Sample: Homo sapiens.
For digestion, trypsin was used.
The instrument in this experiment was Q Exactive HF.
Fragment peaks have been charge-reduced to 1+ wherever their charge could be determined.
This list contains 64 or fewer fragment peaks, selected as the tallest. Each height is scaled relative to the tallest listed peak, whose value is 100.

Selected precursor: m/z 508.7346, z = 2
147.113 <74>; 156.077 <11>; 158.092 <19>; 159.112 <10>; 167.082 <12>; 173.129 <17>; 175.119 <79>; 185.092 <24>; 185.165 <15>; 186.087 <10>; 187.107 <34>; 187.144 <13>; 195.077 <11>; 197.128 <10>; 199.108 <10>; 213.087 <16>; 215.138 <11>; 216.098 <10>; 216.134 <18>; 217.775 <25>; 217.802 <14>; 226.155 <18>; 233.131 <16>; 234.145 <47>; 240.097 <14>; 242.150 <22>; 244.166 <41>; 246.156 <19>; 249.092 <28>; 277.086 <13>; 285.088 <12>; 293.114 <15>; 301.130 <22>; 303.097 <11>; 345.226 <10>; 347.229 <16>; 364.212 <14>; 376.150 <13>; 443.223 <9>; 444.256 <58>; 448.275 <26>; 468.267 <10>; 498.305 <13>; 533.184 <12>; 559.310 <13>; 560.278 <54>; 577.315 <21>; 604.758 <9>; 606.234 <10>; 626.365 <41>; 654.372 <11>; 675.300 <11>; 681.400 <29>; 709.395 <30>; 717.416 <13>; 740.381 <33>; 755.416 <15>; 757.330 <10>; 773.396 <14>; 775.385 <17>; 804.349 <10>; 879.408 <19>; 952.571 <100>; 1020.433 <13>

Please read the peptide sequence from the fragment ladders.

Charge 2+ and m/z 508.7346 put the neutral mass of the precursor at 1015.455 Da.

y-ion ladder, read starting at the C-terminus, from H2O plus a proton (19.018):
y1 147.113: +128.095 = K
y2 234.145: +87.032 = S
y3 347.229: +113.084 = L/I
y4 448.275: +101.046 = T
y5 577.315: +129.040 = E
y6 740.381: +163.066 = Y
Taking the last y ion from MH+ leaves 276.08 = a gap that fits E + M(+15.99) (order open)

That gives {276.08}YETLSK; these steps do not settle the rest. Mass does not tell L from I, so L stands for either.

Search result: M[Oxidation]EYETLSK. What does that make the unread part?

M[Oxidation]E weighs 276.078, for the gap of 276.08.
Whole peptide: calculated 1015.453 Da, measured 1015.455.

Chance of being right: 0.99
Fragment ions: 147.113 is y1, 234.145 is y2, 347.229 is y3, 448.275 is y4, 577.315 is y5, 740.381 is y6, 277.086 is b2, 216.134 is y2-H2O, 559.310 is y5-H2O, 213.087 is b2-CH4SO, 376.150 is b3-CH4SO, 249.092 is a2